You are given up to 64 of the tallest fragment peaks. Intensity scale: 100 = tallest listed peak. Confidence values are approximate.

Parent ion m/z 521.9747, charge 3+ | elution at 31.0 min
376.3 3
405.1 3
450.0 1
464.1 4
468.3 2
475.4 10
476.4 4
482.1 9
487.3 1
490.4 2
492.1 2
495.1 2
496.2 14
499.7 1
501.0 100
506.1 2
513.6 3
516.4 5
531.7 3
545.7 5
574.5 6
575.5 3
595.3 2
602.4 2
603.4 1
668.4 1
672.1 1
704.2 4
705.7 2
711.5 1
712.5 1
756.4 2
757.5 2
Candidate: [TMT6plex]-PM[Oxidation]QPGPHVVK[TMT6plex] [secure]
Modifications: a TMT 6/10/11-plex tag on the N-terminus, oxidation on M2 and a TMT 6/10/11-plex tag on K10; Elemental formula: C65[13C]8H120N16[15N]2O17S; Calculated monoisotopic mass: 1562.9009 Da; Backbone bonds with an ion: 5 of 9; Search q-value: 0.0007; Protein match: Filamin-B (FLNB, O75369); Protein positions: 420-429; Species: Homo sapiens; Order not shown by the fragments: P1-Q3, P4-G5, P6-H7
Annotated peaks: 376.3 = y1, 475.4 = y2, 574.5 = y3, 482.1 = y7^2, 756.4 = b5, 496.2 = b7^2, 476.4 = y2 isotope

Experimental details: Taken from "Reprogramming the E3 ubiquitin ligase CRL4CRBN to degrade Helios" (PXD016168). Sample organism: Homo sapiens. Sample conditions: run type: fraction series; strain: Jurkat; material: cells; health: T-cell acute lymphoblastic leukemia cell line; time: 4 hours; tmt channels: vehicle (DMSO) x3, ALV1 1 µM, ALV2 1 µM; fraction: 18. The sample was digested using trypsin. The fragmentation method was CID, and the measurements were made on Orbitrap Fusion Lumos. Fragment m/z values are accurate only to about 0.5.